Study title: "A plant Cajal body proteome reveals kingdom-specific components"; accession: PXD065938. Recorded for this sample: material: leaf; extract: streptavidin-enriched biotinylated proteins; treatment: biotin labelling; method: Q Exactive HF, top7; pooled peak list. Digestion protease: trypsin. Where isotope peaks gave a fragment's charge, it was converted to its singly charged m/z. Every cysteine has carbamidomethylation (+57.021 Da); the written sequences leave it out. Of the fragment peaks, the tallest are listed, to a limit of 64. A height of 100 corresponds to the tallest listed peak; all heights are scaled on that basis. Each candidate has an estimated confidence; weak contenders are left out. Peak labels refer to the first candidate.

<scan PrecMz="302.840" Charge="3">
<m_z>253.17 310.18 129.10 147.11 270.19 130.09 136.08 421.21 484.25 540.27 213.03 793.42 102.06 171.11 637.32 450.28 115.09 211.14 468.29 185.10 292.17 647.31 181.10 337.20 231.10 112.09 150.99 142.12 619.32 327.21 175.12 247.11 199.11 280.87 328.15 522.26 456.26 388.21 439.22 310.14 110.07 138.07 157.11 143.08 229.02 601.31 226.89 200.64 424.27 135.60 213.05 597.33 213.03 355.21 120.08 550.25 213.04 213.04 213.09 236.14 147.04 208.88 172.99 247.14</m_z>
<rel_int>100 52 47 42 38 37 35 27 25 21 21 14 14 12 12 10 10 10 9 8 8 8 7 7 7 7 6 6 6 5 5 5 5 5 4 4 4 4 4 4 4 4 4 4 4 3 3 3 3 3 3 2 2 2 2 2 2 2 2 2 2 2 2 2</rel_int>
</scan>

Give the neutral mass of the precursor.
Taking the proton mass 1.00728 off the m/z and then multiplying by 3 gives 905.498 Da.

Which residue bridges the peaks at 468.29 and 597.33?
Between the peaks lies a gap of 129.04, matching glutamate (E), for which the residue mass is 129.04.

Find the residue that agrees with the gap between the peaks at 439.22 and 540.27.
The gap comes to 101.05. The residue that fits is threonine (T), residue mass 101.05.

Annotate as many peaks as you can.
102.06 is imm. E, 112.09 is imm. R-NH3, 129.10 is y(1)-H2O, 130.09 is y(1)-NH3, 135.60 is b(2)(2+), 136.08 is imm. Y, 147.11 is y(1), 171.11 is internal PT-CO, 175.12 is b(3)-H2O(2+), 181.10 is internal PT-H2O, 199.11 is internal PT, 213.09 is internal TE-H2O, 231.10 is internal TE, 253.17 is b(2)-NH3, 270.19 is b(2), 292.17 is y(2)-H2O, 310.14 is internal PTE-H2O, 310.18 is y(2), 328.15 is internal PTE, 337.20 is internal RPT-H2O, 355.21 is internal RPT, 388.21 is y(6)-H2O(2+), 421.21 is y(3)-H2O, 439.22 is y(3), 450.28 is b(4)-H2O, 468.29 is b(4), 484.25 is internal RPTE, 522.26 is y(4)-H2O, 540.27 is y(4), 597.33 is b(5), 637.32 is y(5), 793.42 is y(6)

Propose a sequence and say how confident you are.
LRPTEYK
Confidence: 99%

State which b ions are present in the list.
b2, b4 and b5.

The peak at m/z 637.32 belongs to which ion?
The ion y(5) gives the peak at m/z 637.32; it corresponds to the last 5 residues (PTEYK), charge 1+.

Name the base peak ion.
That's b(2)-NH3 at m/z 253.17, in other words the first 2 residues (LR), charge 1+ after loss of ammonia.

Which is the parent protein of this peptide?
Large ribosomal subunit protein eL34 (RPL34, P41098, Nicotiana tabacum), residues 57 to 63; it is shared, with other genes numbering 4.